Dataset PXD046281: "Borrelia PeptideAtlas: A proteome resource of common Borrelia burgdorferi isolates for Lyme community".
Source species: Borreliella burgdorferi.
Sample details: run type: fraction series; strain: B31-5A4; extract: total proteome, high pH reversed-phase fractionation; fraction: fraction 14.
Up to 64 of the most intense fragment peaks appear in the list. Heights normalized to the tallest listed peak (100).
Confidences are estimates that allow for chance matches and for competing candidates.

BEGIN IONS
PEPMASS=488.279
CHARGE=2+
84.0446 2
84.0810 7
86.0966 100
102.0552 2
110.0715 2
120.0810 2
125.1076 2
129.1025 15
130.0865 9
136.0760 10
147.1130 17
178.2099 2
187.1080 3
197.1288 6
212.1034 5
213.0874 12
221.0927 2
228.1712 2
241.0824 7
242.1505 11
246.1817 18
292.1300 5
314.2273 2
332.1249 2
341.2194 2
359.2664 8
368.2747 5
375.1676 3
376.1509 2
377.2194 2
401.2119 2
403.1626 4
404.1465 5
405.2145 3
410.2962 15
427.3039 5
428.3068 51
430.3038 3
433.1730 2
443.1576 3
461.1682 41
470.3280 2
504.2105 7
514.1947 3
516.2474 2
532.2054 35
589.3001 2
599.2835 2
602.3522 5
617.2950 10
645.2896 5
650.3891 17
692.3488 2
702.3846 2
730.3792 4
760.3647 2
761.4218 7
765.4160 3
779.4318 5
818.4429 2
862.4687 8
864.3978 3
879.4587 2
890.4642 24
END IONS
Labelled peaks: [(147.1130, "y1"), (246.1817, "y2"), (359.2664, "y3"), (602.3522, "y5"), (617.2950, "b5"), (730.3792, "b6"), (129.1025, "y1-H2O"), (130.0865, "y1-NH3"), (228.1712, "y2-H2O"), (599.2835, "b5-H2O"), (589.3001, "a5"), (702.3846, "a6"), (84.0446, "E-H2O immonium"), (84.0810, "K-NH3 immonium"), (86.0966, "L/I immonium"), (102.0552, "E immonium"), (120.0810, "F immonium")]
First choice: [Acetyl]-LAFENLVK (almost certain)
Modifications: acetylation on the N-terminus
Formula: C46H74N10O13
Calculated monoisotopic mass: 974.5437 Da
Bond coverage: 4 of 7
Observed mass: 974.543 Da
Residues the ladder does not order: L1-F3, E4-N5